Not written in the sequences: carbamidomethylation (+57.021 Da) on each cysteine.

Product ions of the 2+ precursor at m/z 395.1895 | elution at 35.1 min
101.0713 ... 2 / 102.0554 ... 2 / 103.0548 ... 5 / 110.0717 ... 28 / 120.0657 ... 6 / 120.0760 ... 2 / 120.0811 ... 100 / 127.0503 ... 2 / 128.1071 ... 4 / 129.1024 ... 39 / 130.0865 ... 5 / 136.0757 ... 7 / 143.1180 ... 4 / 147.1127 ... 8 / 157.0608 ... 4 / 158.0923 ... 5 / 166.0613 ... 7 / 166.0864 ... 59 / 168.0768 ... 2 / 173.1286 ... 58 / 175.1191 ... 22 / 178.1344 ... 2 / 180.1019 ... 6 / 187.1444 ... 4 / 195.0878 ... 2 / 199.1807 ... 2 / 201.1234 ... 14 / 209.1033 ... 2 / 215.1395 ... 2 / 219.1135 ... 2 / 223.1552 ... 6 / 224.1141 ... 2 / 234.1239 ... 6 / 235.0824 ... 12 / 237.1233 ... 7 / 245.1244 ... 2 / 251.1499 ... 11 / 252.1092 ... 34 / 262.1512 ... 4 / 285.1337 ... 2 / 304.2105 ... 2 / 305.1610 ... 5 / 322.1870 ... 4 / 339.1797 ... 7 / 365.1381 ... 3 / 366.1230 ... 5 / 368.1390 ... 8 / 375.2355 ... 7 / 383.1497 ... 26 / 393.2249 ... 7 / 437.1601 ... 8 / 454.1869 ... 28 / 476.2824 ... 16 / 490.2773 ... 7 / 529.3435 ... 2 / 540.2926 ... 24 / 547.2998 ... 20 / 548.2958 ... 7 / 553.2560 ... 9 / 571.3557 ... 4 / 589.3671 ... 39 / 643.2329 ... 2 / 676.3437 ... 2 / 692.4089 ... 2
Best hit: NHMAVAF
Estimated probability: 95%
Competing matches: -
Formula: C35H52N10O9S
Monoisotopic mass: 788.3639 Da
Intensity explained: 44%
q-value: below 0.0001
Species: Homo sapiens
Neutral mass: 788.364 Da
Specificity: one end was not made by the enzyme
Order not shown by the fragments: N1-H2
Assignments: imm(H) = 110.0717, imm(F) = 120.0811, y1+ = 166.0864, y2-H2O+ = 219.1135, a2+ = 224.1141, b2-NH3+ = 235.0824, y2+ = 237.1233, b2+ = 252.1092, b3-H2O+ = 365.1381, b3-NH3+ = 366.1230, b3+ = 383.1497, b4-NH3+ = 437.1601, b4+ = 454.1869, b5+ = 553.2560

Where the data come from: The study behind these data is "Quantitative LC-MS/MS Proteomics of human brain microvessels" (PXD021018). Species sampled: Homo sapiens. Recorded for this sample: material: brain microvessels; extract: tryptic peptides (FASP). Protease used: trypsin. Instrument: Q Exactive HF, HCD.